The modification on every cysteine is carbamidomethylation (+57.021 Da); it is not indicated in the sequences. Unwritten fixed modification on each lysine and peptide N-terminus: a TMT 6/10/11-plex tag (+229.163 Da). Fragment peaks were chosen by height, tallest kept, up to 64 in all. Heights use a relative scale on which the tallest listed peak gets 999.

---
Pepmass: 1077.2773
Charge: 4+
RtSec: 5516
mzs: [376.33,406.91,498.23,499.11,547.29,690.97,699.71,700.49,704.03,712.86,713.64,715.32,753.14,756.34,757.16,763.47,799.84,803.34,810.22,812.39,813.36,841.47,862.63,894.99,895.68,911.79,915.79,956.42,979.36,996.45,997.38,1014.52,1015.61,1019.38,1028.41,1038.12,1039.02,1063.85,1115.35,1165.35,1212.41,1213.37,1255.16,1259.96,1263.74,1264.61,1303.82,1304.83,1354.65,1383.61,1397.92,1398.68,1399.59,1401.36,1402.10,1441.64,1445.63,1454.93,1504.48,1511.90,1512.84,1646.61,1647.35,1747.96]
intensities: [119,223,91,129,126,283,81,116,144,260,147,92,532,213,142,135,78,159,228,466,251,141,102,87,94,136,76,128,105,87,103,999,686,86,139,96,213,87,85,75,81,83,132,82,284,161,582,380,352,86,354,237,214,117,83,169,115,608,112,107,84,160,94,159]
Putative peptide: not identified
Observed mass: 4305.080 Da

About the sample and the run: The origin of the sample is Homo sapiens. Recorded for this sample: strain: HEK293T; material: cells; extract: phosphopeptide enrichment (Fe-NTA); fraction: 5. The peptides result from digestion with trypsin. Fragmentation by CID; spectra measured on Orbitrap Fusion Lumos. Fragments were measured at unit resolution, so match them within 0.5 m/z.